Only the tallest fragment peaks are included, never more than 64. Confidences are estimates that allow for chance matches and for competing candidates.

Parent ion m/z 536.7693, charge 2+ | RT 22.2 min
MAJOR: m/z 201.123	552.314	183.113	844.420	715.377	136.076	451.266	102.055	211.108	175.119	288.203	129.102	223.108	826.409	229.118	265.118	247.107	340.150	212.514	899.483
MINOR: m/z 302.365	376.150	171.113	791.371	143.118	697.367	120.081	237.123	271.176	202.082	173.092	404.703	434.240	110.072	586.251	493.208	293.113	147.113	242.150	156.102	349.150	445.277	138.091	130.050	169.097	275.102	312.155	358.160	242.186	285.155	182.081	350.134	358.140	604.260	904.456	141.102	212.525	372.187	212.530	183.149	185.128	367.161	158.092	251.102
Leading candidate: EVEYTYLR (confidence 0.99)
Chemical formula: C49H73N11O16; Calculated monoisotopic mass: 1071.5237 Da; Explained intensity: 69%; Bond coverage: 6 of 7; Stretches of unproven order: E1-V2
Assigned peaks: 201.123 = a2, 552.314 = y4, 844.420 = y6, 715.377 = y5, 136.076 = imm. Y, 451.266 = y3, 102.055 = a1, 211.108 = b2-H2O, 175.119 = y1, 288.203 = y2, 826.409 = y6-H2O, 229.118 = b2, 265.118 = YT internal, 247.107 = YT-H2O internal, 340.150 = b3-H2O, 697.367 = y5-H2O, 237.123 = YT-CO internal, 271.176 = y2-NH3, 434.240 = y3-NH3, 293.113 = EY internal, 275.102 = EY-H2O internal, 358.160 = b3, 604.260 = b5-H2O, 158.092 = y1-NH3

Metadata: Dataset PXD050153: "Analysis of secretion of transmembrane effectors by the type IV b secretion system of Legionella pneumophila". The analysed material came from Legionella pneumophila. The peptides come from proteins digested with trypsin. The instrument in this experiment was Q Exactive; ions were fragmented by HCD.